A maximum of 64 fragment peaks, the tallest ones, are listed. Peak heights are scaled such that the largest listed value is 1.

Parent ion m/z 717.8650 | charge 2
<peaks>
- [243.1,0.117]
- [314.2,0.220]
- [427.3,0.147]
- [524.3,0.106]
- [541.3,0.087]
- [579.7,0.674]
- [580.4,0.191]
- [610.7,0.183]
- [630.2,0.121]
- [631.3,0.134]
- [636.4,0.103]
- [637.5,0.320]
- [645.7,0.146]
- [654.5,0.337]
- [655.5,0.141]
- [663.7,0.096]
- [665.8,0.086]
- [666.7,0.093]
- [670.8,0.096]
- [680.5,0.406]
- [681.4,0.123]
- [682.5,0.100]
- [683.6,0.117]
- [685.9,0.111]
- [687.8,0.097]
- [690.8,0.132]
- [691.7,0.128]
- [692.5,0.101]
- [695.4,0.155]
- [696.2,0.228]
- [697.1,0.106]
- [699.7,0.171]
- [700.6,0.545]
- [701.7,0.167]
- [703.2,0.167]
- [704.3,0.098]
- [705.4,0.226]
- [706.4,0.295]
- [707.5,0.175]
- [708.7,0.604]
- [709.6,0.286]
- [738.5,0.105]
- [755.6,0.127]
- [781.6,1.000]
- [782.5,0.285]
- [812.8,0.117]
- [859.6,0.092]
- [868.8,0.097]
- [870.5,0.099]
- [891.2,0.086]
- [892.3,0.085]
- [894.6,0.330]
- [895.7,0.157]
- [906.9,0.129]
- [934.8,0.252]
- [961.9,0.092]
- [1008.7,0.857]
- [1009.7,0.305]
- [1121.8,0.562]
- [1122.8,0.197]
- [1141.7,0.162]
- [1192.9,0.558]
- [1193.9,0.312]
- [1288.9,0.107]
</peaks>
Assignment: NQALNITN[+0.9840]GDVFK
Confidence in the match: near certain, 98%
Other contenders: none
Calculated monoisotopic mass: 1433.7151 Da
Error: +0.3 ppm
Share of listed intensity explained: 55%
Bond coverage: 9 of 12
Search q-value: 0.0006
Protein match: PRISE-like Rossmann-fold domain-containing protein (SELMODRAFT_448626, D8T8Q0)
Order not shown by the fragments: N1-Q2, G9-V11
Assigned peaks: y6 at 680.5 | y7 at 781.6 | y8 at 894.6 | y9 at 1008.7 | y10 at 1121.8 | y11 at 1192.9 | b2 at 243.1 | b3 at 314.2 | b4 at 427.3 | b5 at 541.3 | b6 at 654.5 | b7 at 755.6 | b8 at 870.5 | b11 at 1141.7 | b12 at 1288.9 | b6-H2O at 636.4 | b6-NH3 at 637.5 | b7-NH3 at 738.5 | parent-H2O^2 at 708.7 | b6 13C at 655.5 | y6 13C at 681.4 | y7 13C at 782.5 | y8 13C at 895.7 | y9 13C at 1009.7 | y10 13C at 1122.8 | y11 13C at 1193.9

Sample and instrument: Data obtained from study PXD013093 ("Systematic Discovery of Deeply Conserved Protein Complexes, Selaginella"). The sample derives from Selaginella moellendorffii. Peptides were generated by digestion with trypsin. The data come from Orbitrap Fusion Lumos. MS2 resolution: low (0.5 m/z tolerance).